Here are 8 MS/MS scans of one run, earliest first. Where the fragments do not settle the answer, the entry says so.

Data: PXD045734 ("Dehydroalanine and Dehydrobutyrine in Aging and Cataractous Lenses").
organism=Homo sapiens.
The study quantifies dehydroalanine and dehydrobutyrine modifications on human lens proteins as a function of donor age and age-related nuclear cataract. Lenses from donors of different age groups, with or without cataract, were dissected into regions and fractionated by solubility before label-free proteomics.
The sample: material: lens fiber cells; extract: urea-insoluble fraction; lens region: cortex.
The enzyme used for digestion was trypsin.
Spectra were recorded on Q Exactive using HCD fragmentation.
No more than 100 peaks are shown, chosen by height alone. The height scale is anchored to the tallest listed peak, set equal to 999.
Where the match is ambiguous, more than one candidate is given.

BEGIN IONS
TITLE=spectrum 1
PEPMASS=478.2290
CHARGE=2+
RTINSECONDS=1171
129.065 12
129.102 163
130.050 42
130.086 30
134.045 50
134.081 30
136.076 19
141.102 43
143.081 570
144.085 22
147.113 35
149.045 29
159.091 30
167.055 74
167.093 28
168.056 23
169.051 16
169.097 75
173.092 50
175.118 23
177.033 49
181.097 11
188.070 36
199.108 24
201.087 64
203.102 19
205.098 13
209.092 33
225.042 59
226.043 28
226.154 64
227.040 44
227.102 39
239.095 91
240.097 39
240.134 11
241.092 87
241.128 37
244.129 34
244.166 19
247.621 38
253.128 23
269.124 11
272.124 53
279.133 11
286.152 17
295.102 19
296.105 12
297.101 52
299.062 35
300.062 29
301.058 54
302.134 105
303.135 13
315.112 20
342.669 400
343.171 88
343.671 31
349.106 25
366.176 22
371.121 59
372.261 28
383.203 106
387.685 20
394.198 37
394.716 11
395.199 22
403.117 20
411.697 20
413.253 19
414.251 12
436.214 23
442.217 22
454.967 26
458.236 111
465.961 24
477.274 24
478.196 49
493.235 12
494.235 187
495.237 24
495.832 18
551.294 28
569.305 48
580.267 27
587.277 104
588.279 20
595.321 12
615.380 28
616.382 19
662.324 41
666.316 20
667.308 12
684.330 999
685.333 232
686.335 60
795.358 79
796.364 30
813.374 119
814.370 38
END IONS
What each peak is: 134.05 = y1, 302.13 = y3, 458.24 = y4, 587.28 = y5, 684.33 = y6, 342.67 = y6 2+, 813.37 = y7, 143.08 = b2, 272.12 = b3, 666.32 = y6-H2O, 667.31 = y6-NH3, 795.36 = y7-H2O, 244.13 = a3, 141.10 = int. PA-CO, 169.10 = int. PA, 173.09 = int. AE-CO, 199.11 = int. EP-CO, 201.09 = int. AE, 209.09 = int. EP-H2O, 227.10 = int. EP, 286.15 = int. ER, 383.20 = int. PER, 551.29 = int. PERPA, 144.09 = b2 iso1, 303.14 = y3 iso1, 343.17 = y6 2+ iso1, 343.67 = y6 2+ iso2, 588.28 = y5 iso1, 685.33 = y6 iso1, 686.34 = y6 iso2, 796.36 = y7-H2O iso1, 814.37 = y7 iso1
Rank 1: AAEPERPAD 99%

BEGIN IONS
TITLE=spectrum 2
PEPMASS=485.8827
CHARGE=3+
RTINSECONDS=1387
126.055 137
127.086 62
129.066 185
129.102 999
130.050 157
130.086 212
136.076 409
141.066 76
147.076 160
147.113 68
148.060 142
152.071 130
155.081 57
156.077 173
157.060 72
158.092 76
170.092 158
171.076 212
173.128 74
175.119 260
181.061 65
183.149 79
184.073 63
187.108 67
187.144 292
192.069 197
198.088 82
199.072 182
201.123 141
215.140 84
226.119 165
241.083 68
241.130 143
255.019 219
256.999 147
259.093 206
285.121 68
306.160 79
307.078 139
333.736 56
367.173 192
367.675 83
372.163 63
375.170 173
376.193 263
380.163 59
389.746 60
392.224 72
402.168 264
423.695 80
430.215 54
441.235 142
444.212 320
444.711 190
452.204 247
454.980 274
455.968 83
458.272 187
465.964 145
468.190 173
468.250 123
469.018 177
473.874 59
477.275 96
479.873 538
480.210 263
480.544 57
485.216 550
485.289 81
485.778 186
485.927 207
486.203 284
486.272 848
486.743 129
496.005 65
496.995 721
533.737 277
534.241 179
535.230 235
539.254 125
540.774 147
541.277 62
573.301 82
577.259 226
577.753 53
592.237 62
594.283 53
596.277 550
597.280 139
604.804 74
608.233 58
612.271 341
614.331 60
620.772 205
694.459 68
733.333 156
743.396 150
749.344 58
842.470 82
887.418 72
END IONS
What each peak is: 175.12 = y1, 376.19 = y4, 539.25 = y5, 596.28 = y6, 733.33 = y7, 367.17 = y7 2+, 423.70 = y8 2+, 452.20 = y9 2+, 533.74 = y10 2+, 577.26 = y11 2+, 620.77 = y12 2+, 158.09 = y1-NH3, 198.09 = b2-H2O, 199.07 = b2-NH3, 285.12 = b3-H2O, 592.24 = b6-H2O, 479.87 = prec-H2O 3+, 136.08 = imm(Y), 367.68 = y7 2+ iso1, 480.21 = prec-H2O 3+ iso1, 480.54 = prec-H2O 3+ iso2, 534.24 = y10 2+ iso1, 597.28 = y6 iso1
Rank 1: QSSSYGP(ox)HGYGSGR 65%; alternatively QSSSYGPH(ox)GYGSGR 10%
Localization is not certain.

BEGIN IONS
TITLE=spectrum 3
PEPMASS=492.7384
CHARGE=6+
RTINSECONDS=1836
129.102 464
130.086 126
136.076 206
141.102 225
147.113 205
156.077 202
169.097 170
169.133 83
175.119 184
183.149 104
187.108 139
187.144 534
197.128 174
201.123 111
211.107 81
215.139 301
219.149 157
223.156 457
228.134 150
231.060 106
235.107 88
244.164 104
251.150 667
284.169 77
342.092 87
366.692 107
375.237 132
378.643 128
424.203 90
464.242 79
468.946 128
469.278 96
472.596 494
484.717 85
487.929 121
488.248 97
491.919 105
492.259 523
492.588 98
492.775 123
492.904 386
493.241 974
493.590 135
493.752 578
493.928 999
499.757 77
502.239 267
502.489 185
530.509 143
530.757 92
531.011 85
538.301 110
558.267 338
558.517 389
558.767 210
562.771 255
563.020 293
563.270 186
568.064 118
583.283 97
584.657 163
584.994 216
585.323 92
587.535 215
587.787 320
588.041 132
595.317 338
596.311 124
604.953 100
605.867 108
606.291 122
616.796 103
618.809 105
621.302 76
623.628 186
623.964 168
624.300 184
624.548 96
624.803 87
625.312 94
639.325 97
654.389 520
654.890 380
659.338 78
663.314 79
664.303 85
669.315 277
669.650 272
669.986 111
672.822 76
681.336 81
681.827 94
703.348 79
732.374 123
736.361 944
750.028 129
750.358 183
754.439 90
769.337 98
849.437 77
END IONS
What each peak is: nothing assigned
Rank 1: unassigned

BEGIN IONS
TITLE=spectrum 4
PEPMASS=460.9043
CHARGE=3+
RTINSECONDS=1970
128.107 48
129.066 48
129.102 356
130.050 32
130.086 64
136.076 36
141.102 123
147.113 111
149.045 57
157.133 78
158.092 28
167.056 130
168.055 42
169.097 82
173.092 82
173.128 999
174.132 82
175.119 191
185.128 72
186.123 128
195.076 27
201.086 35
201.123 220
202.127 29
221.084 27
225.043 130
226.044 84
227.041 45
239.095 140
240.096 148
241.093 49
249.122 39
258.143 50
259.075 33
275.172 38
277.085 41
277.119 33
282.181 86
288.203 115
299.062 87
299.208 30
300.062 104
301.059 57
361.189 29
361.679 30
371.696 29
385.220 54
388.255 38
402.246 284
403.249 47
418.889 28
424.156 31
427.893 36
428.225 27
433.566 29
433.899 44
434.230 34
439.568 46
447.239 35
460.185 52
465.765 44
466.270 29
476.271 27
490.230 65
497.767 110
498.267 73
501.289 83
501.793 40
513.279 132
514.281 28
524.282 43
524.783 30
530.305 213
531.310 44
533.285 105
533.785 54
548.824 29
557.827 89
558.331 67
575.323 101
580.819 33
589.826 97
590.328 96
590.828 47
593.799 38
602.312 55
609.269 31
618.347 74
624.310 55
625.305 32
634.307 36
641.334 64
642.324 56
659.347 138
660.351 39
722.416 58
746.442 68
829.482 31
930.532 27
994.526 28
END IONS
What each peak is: 175.12 = y1, 288.20 = y2, 402.25 = y3, 530.31 = y4, 659.35 = y5, 634.31 = y9 2+, 299.21 = b2, 575.32 = b4, 361.68 = b5 2+, 490.23 = b7 2+, 158.09 = y1-NH3, 385.22 = y3-NH3, 513.28 = y4-NH3, 641.33 = y5-H2O, 642.32 = y5-NH3, 602.31 = y9-CH4SO 2+, 282.18 = b2-NH3, 141.10 = b2-H2O 2+, 439.57 = prec-CH4SO 3+, 424.16 = int. FEM(ox), 609.27 = int. K(cam)FEM(ox), 403.25 = y3 iso1, 514.28 = y4-NH3 iso1, 531.31 = y4 iso1, 660.35 = y5 iso1
Rank 1: IK(cam)FEM(ox)EQNLR 50%; alternatively (cam)-IKFEM(ox)EQNLR 25%
Localization is not certain.

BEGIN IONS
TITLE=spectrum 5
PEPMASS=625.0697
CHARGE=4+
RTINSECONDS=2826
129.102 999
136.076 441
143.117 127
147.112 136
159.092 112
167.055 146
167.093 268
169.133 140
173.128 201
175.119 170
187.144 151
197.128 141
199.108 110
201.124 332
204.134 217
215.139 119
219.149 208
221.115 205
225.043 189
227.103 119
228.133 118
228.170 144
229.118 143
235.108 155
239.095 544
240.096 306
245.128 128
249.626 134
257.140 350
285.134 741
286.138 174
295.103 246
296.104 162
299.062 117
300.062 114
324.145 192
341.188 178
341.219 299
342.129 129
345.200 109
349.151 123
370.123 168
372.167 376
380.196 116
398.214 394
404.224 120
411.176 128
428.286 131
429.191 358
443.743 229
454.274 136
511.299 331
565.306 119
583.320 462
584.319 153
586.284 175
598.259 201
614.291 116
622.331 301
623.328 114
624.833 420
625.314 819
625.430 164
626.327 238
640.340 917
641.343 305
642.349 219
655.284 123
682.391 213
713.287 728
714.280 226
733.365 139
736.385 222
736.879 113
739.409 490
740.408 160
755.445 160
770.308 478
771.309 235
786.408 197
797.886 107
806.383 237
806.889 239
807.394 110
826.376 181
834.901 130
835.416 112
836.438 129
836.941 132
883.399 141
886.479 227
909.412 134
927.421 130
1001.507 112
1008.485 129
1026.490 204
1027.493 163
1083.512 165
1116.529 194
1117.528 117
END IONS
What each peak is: 147.11 = y1, 204.13 = y2, 398.21 = y3, 511.30 = y4, 640.34 = y5, 739.41 = y6, 886.48 = y7, 443.74 = y7 2+, 1001.51 = y8, 1116.53 = y9, 736.39 = y12 2+, 836.44 = y14 2+, 285.13 = b2, 372.17 = b3, 598.26 = b5, 713.29 = b6, 826.38 = b7, 927.42 = b8, 1026.49 = b9, 806.38 = b14 2+, 129.10 = y1-H2O, 622.33 = y5-H2O, 614.29 = y10-NH3 2+, 909.41 = b8-H2O, 1008.49 = b9-H2O, 257.14 = a2, 173.13 = int. TV-CO, 187.14 = int. LT-CO, 197.13 = int. LT-H2O, 199.11 = int. PE-CO, 201.12 = int. TV, 215.14 = int. LT, 227.10 = int. PE, 228.13 = int. VQ, 228.17 = int. VK, 229.12 = int. DL, 235.11 = int. FS, 342.13 = int. PED, 428.29 = int. TVKV, 286.14 = b2 iso1, 641.34 = y5 iso1, 642.35 = y5 iso2, 740.41 = y6 iso1, 806.89 = b14 2+ iso1, 807.39 = b14 2+ iso2, 836.94 = y14 2+ iso1, 1027.49 = b9 iso1, 1117.53 = y9 iso1
Rank 1: HFSPEDLTVKVQDDFVEIH(cam)GK 75%

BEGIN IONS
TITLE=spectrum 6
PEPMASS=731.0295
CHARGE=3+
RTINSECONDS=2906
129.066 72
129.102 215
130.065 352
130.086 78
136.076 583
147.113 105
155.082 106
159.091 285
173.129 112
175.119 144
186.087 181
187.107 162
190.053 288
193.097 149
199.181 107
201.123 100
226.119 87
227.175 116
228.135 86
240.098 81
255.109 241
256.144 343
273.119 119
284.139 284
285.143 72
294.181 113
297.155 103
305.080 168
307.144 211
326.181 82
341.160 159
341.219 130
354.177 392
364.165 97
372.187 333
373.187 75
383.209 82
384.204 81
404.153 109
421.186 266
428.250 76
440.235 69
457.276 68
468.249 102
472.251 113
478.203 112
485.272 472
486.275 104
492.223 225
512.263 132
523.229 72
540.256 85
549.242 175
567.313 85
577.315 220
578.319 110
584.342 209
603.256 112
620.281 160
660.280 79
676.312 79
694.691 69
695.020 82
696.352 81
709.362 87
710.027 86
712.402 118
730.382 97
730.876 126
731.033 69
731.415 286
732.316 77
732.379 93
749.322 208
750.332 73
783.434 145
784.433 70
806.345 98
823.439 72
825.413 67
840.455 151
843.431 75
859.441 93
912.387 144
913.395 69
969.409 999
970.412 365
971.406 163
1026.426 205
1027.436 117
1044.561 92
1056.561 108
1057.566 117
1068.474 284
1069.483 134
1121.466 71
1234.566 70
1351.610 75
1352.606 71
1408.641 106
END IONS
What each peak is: 147.11 = y1, 307.14 = y2, 421.19 = y3, 492.22 = y4, 620.28 = y5, 749.32 = y6, 912.39 = y7, 969.41 = y8, 1068.47 = y9, 1351.61 = y11, 676.31 = y11 2+, 1408.64 = y12, 129.07 = b1, 186.09 = b2, 273.12 = b3, 372.19 = b4, 485.27 = b5, 584.34 = b6, 712.40 = b7, 783.43 = b8, 840.46 = b9, 129.10 = y1-H2O, 130.09 = y1-NH3, 603.26 = y5-NH3, 255.11 = b3-H2O, 354.18 = b4-H2O, 823.44 = b9-NH3, 457.28 = a5, 155.08 = int. GP, 187.11 = int. SV, 226.12 = int. AGP, 228.14 = int. VQ, 256.14 = int. PW-CO, 284.14 = int. PW, 341.16 = int. GPW, 341.22 = int. LVQ, 383.21 = int. PWV, 136.08 = imm(Y), 159.09 = imm(W), 285.14 = int. PW iso1, 373.19 = b4 iso1, 486.28 = b5 iso1, 750.33 = y6 iso1, 784.43 = b8 iso1, 913.40 = y7 iso1, 970.41 = y8 iso1, 1069.48 = y9 iso1, 1352.61 = y11 iso1
Rank 1: (cam)-AGSVLVQAGPWVGYEQANC(cam)K 80%

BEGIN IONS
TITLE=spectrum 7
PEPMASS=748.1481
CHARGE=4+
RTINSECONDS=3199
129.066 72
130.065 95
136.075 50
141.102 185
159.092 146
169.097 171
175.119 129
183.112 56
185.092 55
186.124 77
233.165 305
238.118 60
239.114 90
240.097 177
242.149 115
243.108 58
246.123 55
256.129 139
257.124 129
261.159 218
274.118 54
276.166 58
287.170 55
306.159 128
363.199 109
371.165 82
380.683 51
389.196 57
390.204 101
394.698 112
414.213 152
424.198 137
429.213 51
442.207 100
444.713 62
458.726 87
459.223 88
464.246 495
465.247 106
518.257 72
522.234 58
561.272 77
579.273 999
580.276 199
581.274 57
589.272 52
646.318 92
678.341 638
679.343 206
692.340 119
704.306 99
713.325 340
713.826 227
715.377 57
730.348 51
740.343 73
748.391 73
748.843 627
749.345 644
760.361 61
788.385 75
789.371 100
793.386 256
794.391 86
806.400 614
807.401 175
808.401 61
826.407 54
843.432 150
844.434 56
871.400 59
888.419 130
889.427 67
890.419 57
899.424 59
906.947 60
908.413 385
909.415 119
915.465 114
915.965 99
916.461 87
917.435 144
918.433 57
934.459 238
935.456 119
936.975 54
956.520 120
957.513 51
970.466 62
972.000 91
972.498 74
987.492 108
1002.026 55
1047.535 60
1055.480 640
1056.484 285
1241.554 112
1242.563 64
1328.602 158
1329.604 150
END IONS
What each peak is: 175.12 = y1, 276.17 = y2, 363.20 = y3, 464.25 = y4, 579.27 = y5, 678.34 = y6, 806.40 = y7, 934.46 = y8, 1047.54 = y9, 1002.03 = y16 2+, 261.16 = b2, 390.20 = b3, 518.26 = b4, 646.32 = b5, 760.36 = b6, 888.42 = b7, 987.49 = b8, 915.47 = b14 2+, 972.00 = b15 2+, 788.39 = y7-H2O, 789.37 = y7-NH3, 394.70 = y7-H2O 2+, 917.44 = y8-NH3, 458.73 = y8-H2O 2+, 459.22 = y8-NH3 2+, 871.40 = b7-NH3, 970.47 = b8-NH3, 906.95 = b14-NH3 2+, 233.17 = a2, 242.15 = int. LQ, 243.11 = int. QN, 257.12 = int. QQ, 287.17 = int. TK(cam), 371.17 = int. QQN, 429.21 = int. WEL, 159.09 = imm(W), 465.25 = y4 iso1, 580.28 = y5 iso1, 581.27 = y5 iso2, 679.34 = y6 iso1, 807.40 = y7 iso1, 808.40 = y7 iso2, 889.43 = b7 iso1, 915.97 = b14 2+ iso1, 916.46 = b14 2+ iso2, 918.43 = y8-NH3 iso1, 935.46 = y8 iso1, 972.50 = b15 2+ iso1
Rank 1: FLEQQNQVLQTK(cam)WELLQQVDTSTR 60%; alternatively FLEQQNQVLQTKWE(cam)LLQQVDTSTR 10%
Localization is not certain.

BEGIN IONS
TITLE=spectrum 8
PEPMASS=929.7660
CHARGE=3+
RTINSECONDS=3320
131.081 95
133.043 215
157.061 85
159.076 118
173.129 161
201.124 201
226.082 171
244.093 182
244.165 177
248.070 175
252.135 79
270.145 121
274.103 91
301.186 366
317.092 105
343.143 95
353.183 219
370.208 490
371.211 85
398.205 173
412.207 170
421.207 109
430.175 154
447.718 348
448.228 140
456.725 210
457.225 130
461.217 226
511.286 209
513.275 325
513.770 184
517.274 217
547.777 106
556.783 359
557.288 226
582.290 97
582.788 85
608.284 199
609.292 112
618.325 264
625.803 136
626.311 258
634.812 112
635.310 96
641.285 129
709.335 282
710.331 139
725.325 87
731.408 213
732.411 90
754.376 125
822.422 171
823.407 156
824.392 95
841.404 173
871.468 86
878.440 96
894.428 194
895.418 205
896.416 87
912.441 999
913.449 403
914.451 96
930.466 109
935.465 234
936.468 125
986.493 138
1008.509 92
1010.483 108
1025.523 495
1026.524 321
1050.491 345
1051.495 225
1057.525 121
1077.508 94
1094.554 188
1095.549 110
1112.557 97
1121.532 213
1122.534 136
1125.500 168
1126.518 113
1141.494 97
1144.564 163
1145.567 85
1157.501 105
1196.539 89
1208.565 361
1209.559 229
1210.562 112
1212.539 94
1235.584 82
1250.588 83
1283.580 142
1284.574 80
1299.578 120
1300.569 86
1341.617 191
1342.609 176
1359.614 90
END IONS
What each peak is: nothing assigned
Rank 1: none found